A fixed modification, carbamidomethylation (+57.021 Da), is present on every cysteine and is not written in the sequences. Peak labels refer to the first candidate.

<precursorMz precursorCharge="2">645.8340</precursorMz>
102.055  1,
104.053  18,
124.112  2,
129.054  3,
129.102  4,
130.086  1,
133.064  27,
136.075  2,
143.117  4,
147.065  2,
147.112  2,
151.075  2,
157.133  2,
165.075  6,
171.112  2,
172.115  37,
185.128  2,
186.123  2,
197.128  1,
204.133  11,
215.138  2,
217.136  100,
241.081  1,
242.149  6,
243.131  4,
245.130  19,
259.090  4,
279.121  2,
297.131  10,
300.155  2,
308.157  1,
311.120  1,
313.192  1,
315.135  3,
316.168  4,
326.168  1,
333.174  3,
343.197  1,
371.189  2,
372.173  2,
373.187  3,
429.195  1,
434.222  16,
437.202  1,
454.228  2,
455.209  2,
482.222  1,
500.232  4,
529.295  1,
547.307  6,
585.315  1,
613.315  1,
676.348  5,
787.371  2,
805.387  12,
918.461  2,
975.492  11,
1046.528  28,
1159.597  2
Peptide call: no reliable match

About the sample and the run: The proteins had been digested by trypsin. The instrument was Q Exactive. The peak lists were processed by MaxQuant, which moves fragments of known charge to their 1+ m/z.